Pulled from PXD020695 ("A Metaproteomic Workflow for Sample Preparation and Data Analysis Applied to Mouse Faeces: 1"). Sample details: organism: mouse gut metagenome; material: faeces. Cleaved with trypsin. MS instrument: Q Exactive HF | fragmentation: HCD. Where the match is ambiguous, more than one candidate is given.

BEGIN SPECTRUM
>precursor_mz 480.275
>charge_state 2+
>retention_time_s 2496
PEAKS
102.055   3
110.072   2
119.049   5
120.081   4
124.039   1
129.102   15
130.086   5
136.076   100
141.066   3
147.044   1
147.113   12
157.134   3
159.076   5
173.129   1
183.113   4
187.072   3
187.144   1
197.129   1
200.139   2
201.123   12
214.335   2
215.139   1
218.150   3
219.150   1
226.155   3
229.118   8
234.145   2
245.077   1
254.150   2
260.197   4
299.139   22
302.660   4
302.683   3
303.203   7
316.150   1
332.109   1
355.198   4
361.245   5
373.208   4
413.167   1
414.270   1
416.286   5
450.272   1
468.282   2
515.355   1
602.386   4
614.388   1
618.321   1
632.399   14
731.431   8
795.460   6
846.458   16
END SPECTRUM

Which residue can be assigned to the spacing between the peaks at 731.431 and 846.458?
Peak-to-peak difference 115.027; matches aspartate (D), residue mass 115.027.

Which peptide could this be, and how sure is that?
{"IDESVLGVK": "99%"}

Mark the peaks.
immonium E at 102.055; y1-H2O at 129.102; y1-NH3 at 130.086; y1 at 147.113; a2 at 201.123; b2 at 229.118; y3 at 303.203; internal ESV at 316.150; internal DES at 332.109; y4 at 416.286; y5 at 515.355; y6 at 602.386; y7 at 731.431; y8 at 846.458